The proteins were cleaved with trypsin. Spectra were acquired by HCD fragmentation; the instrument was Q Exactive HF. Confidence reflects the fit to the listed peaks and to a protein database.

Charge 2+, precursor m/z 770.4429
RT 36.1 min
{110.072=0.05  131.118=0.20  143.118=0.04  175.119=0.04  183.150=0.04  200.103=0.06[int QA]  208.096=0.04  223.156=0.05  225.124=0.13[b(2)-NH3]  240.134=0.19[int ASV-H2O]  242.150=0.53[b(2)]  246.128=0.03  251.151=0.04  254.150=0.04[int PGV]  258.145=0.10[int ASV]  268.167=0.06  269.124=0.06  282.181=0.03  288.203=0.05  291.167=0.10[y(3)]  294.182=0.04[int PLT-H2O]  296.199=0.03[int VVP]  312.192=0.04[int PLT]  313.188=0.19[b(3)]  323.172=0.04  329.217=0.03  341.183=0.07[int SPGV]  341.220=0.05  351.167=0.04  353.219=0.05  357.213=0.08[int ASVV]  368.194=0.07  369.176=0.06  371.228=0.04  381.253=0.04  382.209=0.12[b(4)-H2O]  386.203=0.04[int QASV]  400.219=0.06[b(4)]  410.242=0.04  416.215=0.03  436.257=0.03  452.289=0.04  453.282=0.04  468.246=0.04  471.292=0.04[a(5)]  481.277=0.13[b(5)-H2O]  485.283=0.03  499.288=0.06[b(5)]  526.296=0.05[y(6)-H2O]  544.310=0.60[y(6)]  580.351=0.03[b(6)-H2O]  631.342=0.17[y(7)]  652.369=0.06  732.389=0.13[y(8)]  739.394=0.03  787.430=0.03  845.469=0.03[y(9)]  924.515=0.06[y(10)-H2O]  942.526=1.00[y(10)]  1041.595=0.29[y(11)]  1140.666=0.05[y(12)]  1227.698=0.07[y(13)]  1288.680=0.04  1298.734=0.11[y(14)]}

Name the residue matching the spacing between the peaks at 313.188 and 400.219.
gap=87.031; residue=serine (S); residue mass=87.032

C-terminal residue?
Residue: lysine (K).

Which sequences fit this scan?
{"LQASVVPLTSPGVSGK": "99%"}